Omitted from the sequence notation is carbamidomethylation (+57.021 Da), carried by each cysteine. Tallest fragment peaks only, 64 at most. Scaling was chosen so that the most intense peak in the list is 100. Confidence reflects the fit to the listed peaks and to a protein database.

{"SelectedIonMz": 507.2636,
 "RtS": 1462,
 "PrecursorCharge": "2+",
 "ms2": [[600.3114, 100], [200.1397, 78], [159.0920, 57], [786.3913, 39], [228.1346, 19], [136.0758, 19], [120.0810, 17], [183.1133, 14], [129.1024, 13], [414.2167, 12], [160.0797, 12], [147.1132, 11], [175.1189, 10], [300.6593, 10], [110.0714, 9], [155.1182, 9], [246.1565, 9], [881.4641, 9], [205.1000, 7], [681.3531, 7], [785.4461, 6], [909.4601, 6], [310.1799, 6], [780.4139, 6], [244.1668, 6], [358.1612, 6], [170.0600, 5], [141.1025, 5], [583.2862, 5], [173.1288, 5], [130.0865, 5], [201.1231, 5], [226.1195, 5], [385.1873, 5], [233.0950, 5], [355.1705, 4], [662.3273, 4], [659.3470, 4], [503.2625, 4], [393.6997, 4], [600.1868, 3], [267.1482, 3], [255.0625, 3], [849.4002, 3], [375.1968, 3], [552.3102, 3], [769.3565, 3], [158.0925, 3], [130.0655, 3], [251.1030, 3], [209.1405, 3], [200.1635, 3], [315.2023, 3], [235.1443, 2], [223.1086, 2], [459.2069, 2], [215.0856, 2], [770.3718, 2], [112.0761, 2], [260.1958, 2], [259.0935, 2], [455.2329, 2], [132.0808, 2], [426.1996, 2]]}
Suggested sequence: NLWPQEAR [high]
Modified residues: none; Chemical formula: C45H68N14O13; Monoisotopic mass: 1012.5090 Da; Error: +3.6 ppm; Share of listed intensity explained: 60%; Bond coverage: 6 of 7
Annotation: y1 = 175.1189 | y2 = 246.1565 | y3 = 375.1968 | y4 = 503.2625 | y5 = 600.3114 | y5 2+ = 300.6593 | y6 = 786.3913 | y6 2+ = 393.6997 | b2 = 228.1346 | b3 = 414.2167 | y1-NH3 = 158.0925 | y5-NH3 = 583.2862 | y6-NH3 2+ = 385.1873 | y7-H2O = 881.4641 | a2 = 200.1397 | internal-PQ = 226.1195 | internal-PQEA = 426.1996 | Imm-W = 159.0920

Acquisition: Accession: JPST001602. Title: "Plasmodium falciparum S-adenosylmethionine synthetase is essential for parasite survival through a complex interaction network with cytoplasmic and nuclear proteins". Conditions of this sample: organism: Plasmodium falciparum; strain: NF54; extract: streptavidin pull-down of biotinylated proteins; method: nanoLC-MS/MS Orbitrap Exploris 480 DDA positive mode. The enzyme used for digestion was trypsin. Fragmentation type: HCD.